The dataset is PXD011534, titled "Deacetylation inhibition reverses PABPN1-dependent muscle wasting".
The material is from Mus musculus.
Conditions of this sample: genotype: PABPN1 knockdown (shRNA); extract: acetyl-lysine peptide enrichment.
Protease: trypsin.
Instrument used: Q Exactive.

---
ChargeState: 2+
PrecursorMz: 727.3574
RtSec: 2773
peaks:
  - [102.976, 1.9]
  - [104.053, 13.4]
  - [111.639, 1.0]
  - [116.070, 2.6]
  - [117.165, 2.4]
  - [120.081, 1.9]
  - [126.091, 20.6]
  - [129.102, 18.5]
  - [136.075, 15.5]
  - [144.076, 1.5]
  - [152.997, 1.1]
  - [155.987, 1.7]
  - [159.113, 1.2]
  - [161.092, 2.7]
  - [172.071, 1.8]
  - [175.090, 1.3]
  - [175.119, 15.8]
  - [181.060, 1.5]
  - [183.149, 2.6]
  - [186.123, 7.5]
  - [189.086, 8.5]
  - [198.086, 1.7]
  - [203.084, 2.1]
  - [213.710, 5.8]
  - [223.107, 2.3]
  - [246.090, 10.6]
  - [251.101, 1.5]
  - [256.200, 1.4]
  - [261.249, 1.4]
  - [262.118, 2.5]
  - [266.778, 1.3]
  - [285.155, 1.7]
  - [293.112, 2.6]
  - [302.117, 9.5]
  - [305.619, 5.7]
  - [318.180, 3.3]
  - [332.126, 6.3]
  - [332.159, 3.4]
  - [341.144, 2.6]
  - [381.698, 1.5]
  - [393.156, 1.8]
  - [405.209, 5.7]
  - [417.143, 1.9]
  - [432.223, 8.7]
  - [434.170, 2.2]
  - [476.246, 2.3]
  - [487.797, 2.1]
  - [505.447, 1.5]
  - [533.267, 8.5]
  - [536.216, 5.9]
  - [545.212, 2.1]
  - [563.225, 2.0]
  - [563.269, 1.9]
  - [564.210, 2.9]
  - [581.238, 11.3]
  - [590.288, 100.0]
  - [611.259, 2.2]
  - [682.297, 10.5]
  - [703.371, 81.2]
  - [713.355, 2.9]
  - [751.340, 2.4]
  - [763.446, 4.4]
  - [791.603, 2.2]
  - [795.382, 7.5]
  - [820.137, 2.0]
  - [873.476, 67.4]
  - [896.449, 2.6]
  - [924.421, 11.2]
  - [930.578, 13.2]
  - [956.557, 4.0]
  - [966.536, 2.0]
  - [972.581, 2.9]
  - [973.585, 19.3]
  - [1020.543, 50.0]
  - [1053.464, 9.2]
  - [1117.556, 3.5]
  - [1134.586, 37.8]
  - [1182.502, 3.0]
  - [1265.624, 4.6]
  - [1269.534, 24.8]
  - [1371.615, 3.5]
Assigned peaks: y(1) at 175.119; y(3) at 405.209; y(4) at 476.246; y(5) at 533.267; y(6) at 590.288; y(7) at 703.371; y(8) at 873.476; y(9) at 1020.543; y(10) at 1134.586; y(11) at 1265.624; b(2) at 189.086; b(4) at 434.170; b(5) at 581.238; b(6) at 751.340; y(10)-NH3 at 1117.556; b(3)-H2O at 302.117; b(4)-NH3 at 417.143; b(5)-H2O at 563.225; b(5)-NH3 at 564.210; a(2) at 161.092; int MN at 246.090; int NF at 262.118; int FK(+42.01) at 318.180; int MNF at 393.156; int NFK(+42.01) at 432.223; immonium M at 104.053; immonium F at 120.081; immonium K(ac)-NH3 at 126.091
Call: STMNFK(+42.01)IGGATER
ID confidence: firm, 99%
Modifications: acetylation on K6; Theoretical neutral mass: 1452.7031 Da; Mass error: -2.0 ppm; Backbone bonds with an ion: 10 of 12; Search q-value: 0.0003; Species: Mus musculus; Neutral mass: 1452.700 Da; Order taken from the database: S1-T2, T11-E12